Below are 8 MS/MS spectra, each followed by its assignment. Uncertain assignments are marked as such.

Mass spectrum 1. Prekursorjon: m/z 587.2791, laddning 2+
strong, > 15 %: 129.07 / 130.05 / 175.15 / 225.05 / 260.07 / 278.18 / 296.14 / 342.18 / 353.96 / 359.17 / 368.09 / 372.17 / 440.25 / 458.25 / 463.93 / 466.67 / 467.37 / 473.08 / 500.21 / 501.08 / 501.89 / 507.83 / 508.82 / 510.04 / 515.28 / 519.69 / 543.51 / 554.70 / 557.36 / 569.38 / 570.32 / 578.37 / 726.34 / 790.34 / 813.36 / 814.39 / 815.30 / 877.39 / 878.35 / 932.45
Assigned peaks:
175.15,y1
278.18,b3-H2O
296.14,b3
359.17,y3
440.25,b5
473.08,y4
507.83,y9^2+
790.34,y7
877.39,y8
878.35,y8 isotope
Match: ASHSGM[Oxidation]INPSR at M+1
Probability: 99%
Alternatives: none in contention

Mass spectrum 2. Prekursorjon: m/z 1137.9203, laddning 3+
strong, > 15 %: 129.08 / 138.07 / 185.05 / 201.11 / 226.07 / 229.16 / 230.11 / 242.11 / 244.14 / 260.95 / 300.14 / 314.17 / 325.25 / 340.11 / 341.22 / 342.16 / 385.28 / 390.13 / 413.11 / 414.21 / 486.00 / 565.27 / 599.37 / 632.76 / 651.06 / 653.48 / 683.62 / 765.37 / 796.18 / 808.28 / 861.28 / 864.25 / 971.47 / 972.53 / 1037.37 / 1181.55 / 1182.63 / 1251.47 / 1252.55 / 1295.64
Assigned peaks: none
Match: unassigned

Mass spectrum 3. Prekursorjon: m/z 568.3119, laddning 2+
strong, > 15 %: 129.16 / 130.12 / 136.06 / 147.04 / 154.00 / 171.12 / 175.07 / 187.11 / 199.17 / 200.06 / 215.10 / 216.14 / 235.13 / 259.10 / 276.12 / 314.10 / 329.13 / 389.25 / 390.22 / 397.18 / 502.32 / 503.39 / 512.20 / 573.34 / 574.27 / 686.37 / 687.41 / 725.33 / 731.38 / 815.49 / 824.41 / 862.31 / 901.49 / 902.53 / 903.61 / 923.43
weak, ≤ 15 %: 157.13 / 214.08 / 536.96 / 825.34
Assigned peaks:
157.13,y1-H2O
175.07,y1
235.13,b2
259.10,y2-NH3
276.12,y2
389.25,y3
502.32,y4
573.34,y5
686.37,y6
901.49,y8
Match: SM[Oxidation]SQLAILTR
Probability: 99%
Alternatives: none in contention

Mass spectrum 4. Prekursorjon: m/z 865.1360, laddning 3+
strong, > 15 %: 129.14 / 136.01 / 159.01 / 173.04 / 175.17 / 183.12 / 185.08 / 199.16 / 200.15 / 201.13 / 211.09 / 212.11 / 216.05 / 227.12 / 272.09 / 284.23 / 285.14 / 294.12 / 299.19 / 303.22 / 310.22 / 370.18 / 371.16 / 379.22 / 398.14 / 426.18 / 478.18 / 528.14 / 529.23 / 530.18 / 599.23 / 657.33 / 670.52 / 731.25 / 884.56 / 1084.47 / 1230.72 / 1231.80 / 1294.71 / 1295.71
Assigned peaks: none
Match: no reliable match

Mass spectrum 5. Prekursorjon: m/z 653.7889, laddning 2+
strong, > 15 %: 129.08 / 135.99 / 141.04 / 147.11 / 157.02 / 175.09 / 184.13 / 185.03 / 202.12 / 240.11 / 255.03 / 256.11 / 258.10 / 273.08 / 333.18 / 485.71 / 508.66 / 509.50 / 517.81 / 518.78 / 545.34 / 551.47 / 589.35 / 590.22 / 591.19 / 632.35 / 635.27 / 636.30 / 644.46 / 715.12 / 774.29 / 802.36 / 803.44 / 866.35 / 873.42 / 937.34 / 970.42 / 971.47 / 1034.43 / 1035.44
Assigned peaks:
157.02,y1-H2O
175.09,y1
184.13,b2-H2O
185.03,b2-NH3
202.12,b2
255.03,b3-H2O
258.10,y2-H2O
273.08,b3
333.18,y3
517.81,y10^2+
545.34,y5
632.35,y6
644.46,parent-H2O^2+
866.35,y8
937.34,y9
1034.43,y10
1035.44,y10 isotope
Match: NSAPASM[Oxidation]SPDGTR
Probability: 99%
Alternatives: none in contention

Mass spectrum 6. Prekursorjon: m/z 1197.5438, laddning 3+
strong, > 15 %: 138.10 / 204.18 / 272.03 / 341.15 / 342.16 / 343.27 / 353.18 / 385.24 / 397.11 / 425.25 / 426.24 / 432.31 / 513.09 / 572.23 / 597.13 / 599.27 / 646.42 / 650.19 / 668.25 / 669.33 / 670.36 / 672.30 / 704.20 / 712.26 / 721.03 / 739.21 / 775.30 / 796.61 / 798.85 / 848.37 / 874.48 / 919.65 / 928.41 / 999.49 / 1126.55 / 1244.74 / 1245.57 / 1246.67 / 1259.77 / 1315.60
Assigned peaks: none
Match: no peptide assigned

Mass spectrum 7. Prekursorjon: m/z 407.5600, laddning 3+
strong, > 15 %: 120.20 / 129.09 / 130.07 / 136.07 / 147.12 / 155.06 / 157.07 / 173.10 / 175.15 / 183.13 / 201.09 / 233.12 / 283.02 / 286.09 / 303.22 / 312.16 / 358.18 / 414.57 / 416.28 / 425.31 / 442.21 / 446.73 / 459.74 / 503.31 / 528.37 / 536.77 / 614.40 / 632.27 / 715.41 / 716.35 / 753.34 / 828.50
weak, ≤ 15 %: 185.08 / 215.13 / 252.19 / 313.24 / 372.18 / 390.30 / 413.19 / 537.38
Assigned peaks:
157.07,y1-H2O
175.15,y1
183.13,b2-NH3
252.19,y4^2+
286.09,b5-H2O^2+ or y2-NH3
303.22,y2
312.16,b3-NH3
390.30,y6^2+
416.28,y3
425.31,b4-NH3
442.21,b4
446.73,y7^2+
459.74,b8^2+
503.31,y4
632.27,y5
Match: KAEIM[Oxidation]ESIKR
Probability: 99%
Alternatives: none in contention

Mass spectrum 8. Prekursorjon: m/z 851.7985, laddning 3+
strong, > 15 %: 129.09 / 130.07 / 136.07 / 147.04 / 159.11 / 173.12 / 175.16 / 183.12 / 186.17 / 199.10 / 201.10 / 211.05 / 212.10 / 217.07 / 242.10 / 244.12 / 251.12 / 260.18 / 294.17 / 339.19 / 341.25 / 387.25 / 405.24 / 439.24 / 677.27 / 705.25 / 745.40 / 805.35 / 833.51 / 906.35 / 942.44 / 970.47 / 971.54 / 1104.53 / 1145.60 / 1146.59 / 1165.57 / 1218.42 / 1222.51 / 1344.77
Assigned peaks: none
Match: no peptide assigned

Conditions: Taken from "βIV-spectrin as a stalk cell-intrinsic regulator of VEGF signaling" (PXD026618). Organism of origin: Mus musculus. Measured on Orbitrap Fusion Lumos. MS2 resolution: low (0.5 m/z tolerance).